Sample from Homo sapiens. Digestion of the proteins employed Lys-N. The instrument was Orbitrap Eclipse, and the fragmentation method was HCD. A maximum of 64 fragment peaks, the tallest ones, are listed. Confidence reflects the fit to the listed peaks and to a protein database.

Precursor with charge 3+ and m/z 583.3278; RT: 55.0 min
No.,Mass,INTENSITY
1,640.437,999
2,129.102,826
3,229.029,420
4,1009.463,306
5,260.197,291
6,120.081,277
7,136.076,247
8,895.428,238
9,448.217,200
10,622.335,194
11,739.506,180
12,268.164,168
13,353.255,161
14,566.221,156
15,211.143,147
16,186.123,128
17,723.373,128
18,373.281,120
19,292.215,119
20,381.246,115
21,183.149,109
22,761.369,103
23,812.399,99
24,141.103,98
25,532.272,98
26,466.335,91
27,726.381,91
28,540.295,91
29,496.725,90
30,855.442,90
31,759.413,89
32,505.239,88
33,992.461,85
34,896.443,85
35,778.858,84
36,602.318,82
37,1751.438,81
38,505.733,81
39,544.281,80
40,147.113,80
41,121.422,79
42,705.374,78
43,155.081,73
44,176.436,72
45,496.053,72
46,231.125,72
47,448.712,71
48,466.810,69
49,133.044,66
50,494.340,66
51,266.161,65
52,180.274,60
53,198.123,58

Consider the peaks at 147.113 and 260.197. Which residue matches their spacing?
Delta = 113.084; match: leucine or isoleucine (L/I) (residue mass 113.084).

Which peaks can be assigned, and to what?
y1 147.11, y2 260.20, y3 373.28, y5++ 292.22, y6 640.44, y7 739.51, b2 266.16, b5 622.34, b6 723.37, b8 895.43, b8++ 448.22, b9 1009.46, b9++ 505.24, y1-H2O 129.10, b6-H2O 705.37, b9-NH3++ 496.73, internal GP 155.08, internal PL-CO 183.15, internal PL 211.14, internal GPL 268.16, internal GPLI 381.25

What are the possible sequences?
KHNELTGDNVGPLILK [secure, 99%]